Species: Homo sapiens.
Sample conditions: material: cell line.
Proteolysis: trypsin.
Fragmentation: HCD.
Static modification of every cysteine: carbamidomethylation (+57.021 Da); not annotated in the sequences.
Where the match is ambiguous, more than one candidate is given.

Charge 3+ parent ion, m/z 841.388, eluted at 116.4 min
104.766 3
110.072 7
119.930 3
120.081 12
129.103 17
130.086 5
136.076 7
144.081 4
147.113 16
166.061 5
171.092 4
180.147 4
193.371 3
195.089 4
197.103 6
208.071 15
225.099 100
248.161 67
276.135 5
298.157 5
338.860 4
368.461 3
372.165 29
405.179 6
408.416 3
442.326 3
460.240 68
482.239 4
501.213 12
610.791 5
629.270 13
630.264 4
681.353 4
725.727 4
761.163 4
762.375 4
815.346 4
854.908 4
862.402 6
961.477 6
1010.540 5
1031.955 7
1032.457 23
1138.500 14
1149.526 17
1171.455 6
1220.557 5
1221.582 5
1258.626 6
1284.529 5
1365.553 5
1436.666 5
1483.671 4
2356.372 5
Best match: SHFEQWGTLTDCVVMRDPN(+0.98)TK
Confidence: 99%
Could also be: none in contention
Mods: deamidation on N19; Explained intensity: 70%; Observed mass: 2521.142 Da; Order taken from the database: S1-H2, G7-L9, T10-D11, C12-V13, M15-D17, P18-N19
Annotated peaks: b2 (225.099); y4 (460.240); y2 (248.161); b3 (372.165); y1-H2O (129.103); y19^2 (1149.526); y1 (147.113); b5 (629.270); F immonium (120.081); b4 (501.213); H immonium (110.072); b17^2 (1031.955); y7 (862.402); internal FEQ (405.179); y8 (961.477); a2 (197.103); y12 (1436.666); y1-NH3 (130.086); y10 (1220.557); y10^2 (610.791); b6 (815.346)